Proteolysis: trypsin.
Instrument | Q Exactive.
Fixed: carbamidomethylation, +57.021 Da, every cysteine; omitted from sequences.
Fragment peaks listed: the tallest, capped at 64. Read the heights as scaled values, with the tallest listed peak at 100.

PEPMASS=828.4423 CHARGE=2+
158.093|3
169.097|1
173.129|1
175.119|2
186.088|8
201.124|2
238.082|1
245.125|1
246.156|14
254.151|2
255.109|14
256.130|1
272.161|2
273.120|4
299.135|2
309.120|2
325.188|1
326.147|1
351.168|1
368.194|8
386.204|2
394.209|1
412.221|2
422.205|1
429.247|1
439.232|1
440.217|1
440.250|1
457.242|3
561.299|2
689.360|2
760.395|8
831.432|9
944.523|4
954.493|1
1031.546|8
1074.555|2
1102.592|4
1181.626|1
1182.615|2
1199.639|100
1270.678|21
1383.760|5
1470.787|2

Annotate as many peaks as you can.
a2 (158.093) | int. AP (169.097) | int. SL-CO (173.129) | y1 (175.119) | b2 (186.088) | int. SL (201.124) | a3 (245.125) | y2 (246.156) | int. ASL-H2O (254.151) | b3-H2O (255.109) | int. PAS (256.130) | int. ASL (272.161) | b3 (273.120) | b4-H2O (368.194) | b4 (386.204) | a5 (429.247) | b5-H2O (439.232) | b5-NH3 (440.217) | int. PASLA (440.250) | b5 (457.242) | y5 (561.299) | y6 (689.360) | y7 (760.395) | y8 (831.432) | y9 (944.523) | y10 (1031.546) | y11 (1102.592) | y12-H2O (1181.626) | y12-NH3 (1182.615) | y12 (1199.639) | y13 (1270.678) | y14 (1383.760) | y15 (1470.787)

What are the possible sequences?
NASLAPASLAAQTVDAR
Estimated confidence: secure